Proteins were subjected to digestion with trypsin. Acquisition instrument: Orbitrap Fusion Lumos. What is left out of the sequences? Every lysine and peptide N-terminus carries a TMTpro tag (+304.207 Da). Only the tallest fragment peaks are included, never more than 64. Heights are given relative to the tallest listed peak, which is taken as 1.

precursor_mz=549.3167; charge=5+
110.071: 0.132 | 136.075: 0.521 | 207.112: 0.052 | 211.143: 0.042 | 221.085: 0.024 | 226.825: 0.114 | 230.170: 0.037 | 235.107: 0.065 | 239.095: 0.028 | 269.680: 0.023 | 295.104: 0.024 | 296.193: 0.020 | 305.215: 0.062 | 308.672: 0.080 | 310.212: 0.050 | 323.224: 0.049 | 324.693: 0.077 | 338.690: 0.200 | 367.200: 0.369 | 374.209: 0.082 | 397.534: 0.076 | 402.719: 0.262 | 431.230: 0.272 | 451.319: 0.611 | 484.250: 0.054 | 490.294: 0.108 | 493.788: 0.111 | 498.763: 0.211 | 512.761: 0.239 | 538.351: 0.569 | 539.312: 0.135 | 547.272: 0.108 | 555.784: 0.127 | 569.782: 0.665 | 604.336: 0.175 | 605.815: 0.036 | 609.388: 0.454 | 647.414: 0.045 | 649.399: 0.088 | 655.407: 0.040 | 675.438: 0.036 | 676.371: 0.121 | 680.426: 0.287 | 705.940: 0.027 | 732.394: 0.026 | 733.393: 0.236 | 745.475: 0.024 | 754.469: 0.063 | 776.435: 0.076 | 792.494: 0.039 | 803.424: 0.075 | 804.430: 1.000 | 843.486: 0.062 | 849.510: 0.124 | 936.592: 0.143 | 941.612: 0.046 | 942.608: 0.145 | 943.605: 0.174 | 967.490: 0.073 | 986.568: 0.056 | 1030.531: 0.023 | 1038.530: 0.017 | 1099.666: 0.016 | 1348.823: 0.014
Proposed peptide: YAHAGGYNPPIVVIHGNQVK (confidence 90%)
Modified residues: only the fixed ones; Calculated monoisotopic mass: 2741.5262 Da; Matched intensity: 53%; Bonds covered: 14 of 19; Residues whose order the peaks leave open: Y1-A2, V12-I14, N17-V19
Peak assignments:
110.071: 0.132 = imm(H) | 136.075: 0.521 = imm(Y) | 207.112: 0.052 = ? | 211.143: 0.042 = int(PI) | 221.085: 0.024 = ? | 226.825: 0.114 = ? | 230.170: 0.037 = ? | 235.107: 0.065 = ? | 239.095: 0.028 = ? | 269.680: 0.023 = ? | 295.104: 0.024 = ? | 296.193: 0.020 = ? | 305.215: 0.062 = cleaved tag | 308.672: 0.080 = ? | 310.212: 0.050 = int(PIV) | 323.224: 0.049 = ? | 324.693: 0.077 = ? | 338.690: 0.200 = b3++ | 367.200: 0.369 = ? | 374.209: 0.082 = b4++ | 397.534: 0.076 = ? | 402.719: 0.262 = b5++ | 431.230: 0.272 = b6++ | 451.319: 0.611 = y1 | 484.250: 0.054 = ? | 490.294: 0.108 = ? | 493.788: 0.111 = y6++ | 498.763: 0.211 = ? | 512.761: 0.239 = b7++ | 538.351: 0.569 = ? | 539.312: 0.135 = b2 | 547.272: 0.108 = ? | 555.784: 0.127 = ? | 569.782: 0.665 = b8++ | 604.336: 0.175 = ? | 605.815: 0.036 = ? | 609.388: 0.454 = ? | 647.414: 0.045 = ? | 649.399: 0.088 = y9++ | 655.407: 0.040 = ? | 675.438: 0.036 = ? | 676.371: 0.121 = b3 | 680.426: 0.287 = ? | 705.940: 0.027 = y10++ | 732.394: 0.026 = ? | 733.393: 0.236 = ? | 745.475: 0.024 = ? | 754.469: 0.063 = y11++ | 776.435: 0.076 = a5 | 792.494: 0.039 = y4 | 803.424: 0.075 = ? | 804.430: 1.000 = b5 | 843.486: 0.062 = ? | 849.510: 0.124 = y5 | 936.592: 0.143 = ? | 941.612: 0.046 = ? | 942.608: 0.145 = ? | 943.605: 0.174 = ? | 967.490: 0.073 = ? | 986.568: 0.056 = y6 | 1030.531: 0.023 = ? | 1038.530: 0.017 = ? | 1099.666: 0.016 = ? | 1348.823: 0.014 = ?